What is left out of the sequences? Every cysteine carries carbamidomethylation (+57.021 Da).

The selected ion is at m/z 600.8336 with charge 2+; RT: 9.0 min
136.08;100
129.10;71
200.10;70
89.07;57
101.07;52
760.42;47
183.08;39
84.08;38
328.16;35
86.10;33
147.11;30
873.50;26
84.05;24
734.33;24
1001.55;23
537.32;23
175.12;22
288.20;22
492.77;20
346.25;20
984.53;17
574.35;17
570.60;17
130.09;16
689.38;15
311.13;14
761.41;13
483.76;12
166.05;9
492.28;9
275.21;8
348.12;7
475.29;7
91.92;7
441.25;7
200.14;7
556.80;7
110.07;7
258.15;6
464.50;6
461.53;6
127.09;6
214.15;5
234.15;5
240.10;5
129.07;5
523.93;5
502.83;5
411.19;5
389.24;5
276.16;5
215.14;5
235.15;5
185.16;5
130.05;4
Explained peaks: 147.11: y1 +K | 275.21: y2 +K | 346.25: y3 +A | 475.29: y4 +E | 574.35: y5 +V | 689.38: y6 +D | 760.42: y7 +A | 873.50: y8 +L | 200.10: b2 +AQ | 328.16: b3 +Q | 441.25: b4 +L | 129.10: y1-H2O | 130.09: y1-NH3 | 984.53: y9-NH3 | 492.28: y9-H2O 2+ | 492.77: y9-NH3 2+ | 556.80: y10-NH3 2+ | 183.08: b2-NH3 | 311.13: b3-NH3 | 200.14: int AK | 84.05: immonium E-H2O | 84.08: immonium K-NH3 | 86.10: immonium L/I | 101.07: immonium Q
Suggested sequence: AQQLADVEAKK
P(correct): 0.99
Elemental formula: C51H89N15O18 | Monoisotopic mass: 1199.6510 Da | Error: +1.4 ppm | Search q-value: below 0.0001 | Source protein: Major vault protein (Mvp, Q9EQK5) | Protein positions: 784-794 | Species: Mus musculus | Neutral mass: 1199.653 Da

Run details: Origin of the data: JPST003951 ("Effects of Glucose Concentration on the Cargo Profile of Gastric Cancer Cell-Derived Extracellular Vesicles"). The sample comes from Mus musculus. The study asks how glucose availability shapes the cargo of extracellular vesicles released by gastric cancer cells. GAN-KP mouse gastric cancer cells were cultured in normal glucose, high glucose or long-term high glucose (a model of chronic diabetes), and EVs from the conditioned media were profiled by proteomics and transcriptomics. The proteins were cleaved with trypsin. Analysis was carried out on Q Exactive.